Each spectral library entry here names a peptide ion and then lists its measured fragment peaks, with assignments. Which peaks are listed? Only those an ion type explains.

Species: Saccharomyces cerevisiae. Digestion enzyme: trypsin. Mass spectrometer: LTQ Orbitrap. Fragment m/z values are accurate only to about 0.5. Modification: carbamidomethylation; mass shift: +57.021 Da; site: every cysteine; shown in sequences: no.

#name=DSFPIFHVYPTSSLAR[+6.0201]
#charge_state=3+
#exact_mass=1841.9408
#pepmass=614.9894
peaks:
peak_mz:747.40 | relInt:999 | ann:y13++
peak_mz:738.60 | relInt:479 | ann:y13-H2O++
peak_mz:820.96 | relInt:286 | ann:y14++
peak_mz:737.52 | relInt:270 | ann:y7
peak_mz:369.26 | relInt:219 | ann:y7++
peak_mz:553.92 | relInt:219 | ann:b9++
peak_mz:547.90 | relInt:189 | ann:y14+++
peak_mz:332.17 | relInt:138 | ann:b3-H2O
peak_mz:498.75 | relInt:135 | ann:y13+++
peak_mz:812.05 | relInt:129 | ann:y14-H2O++
peak_mz:602.38 | relInt:121 | ann:b10++
peak_mz:544.89 | relInt:102 | ann:b9-H2O++
peak_mz:1106.59 | relInt:93 | ann:b9
peak_mz:593.57 | relInt:75 | ann:b10-H2O++
peak_mz:640.39 | relInt:53 | ann:y6
peak_mz:943.51 | relInt:50 | ann:b8
peak_mz:642.70 | relInt:46 | ann:y11++
peak_mz:569.20 | relInt:42 | ann:y10++
$$$$
Est. probability: 0.99

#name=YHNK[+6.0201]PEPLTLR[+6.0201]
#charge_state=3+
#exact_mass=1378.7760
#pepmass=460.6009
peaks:
peak_mz:406.36 | relInt:999 | ann:y10+++
peak_mz:540.49 | relInt:805 | ann:y9++
peak_mz:301.22 | relInt:461 | ann:b2
peak_mz:608.90 | relInt:173 | ann:y10++
peak_mz:395.42 | relInt:150 | ann:y3
peak_mz:415.18 | relInt:77 | ann:b3
peak_mz:483.47 | relInt:69 | ann:y8++
$$$$
Est. probability: 0.99

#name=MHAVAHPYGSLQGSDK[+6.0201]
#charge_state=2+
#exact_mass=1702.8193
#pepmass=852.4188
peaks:
peak_mz:1057.61 | relInt:999 | ann:y10
peak_mz:647.32 | relInt:552 | ann:b6
peak_mz:1194.62 | relInt:440 | ann:y11
peak_mz:1058.67 | relInt:399 | ann:y10 13C
peak_mz:1265.76 | relInt:365 | ann:y12
peak_mz:718.70 | relInt:305 | ann:y14++
peak_mz:843.71 | relInt:304 | ann:p-H2O++
peak_mz:779.41 | relInt:206 | ann:y8-H2O
peak_mz:510.35 | relInt:187 | ann:b5
peak_mz:648.35 | relInt:131 | ann:b6 13C
peak_mz:1195.70 | relInt:130 | ann:y11 13C
peak_mz:787.27 | relInt:122 | ann:y15++
peak_mz:1176.62 | relInt:122 | ann:y11-H2O
peak_mz:340.23 | relInt:116 | ann:b3
peak_mz:1435.82 | relInt:112 | ann:y14
peak_mz:1266.75 | relInt:104 | ann:y12 13C
peak_mz:1364.92 | relInt:96 | ann:y13
peak_mz:619.28 | relInt:96 | ann:a6
peak_mz:797.52 | relInt:94 | ann:y8
peak_mz:960.63 | relInt:92 | ann:y9
peak_mz:439.23 | relInt:89 | ann:b4
peak_mz:269.26 | relInt:74 | ann:b2
peak_mz:1039.72 | relInt:71 | ann:y10-H2O
peak_mz:1365.94 | relInt:71 | ann:y13 13C
peak_mz:411.27 | relInt:55 | ann:a4
peak_mz:1177.78 | relInt:48 | ann:y11-H2O 13C
peak_mz:907.40 | relInt:46 | ann:b8
$$$$
Est. probability: 0.99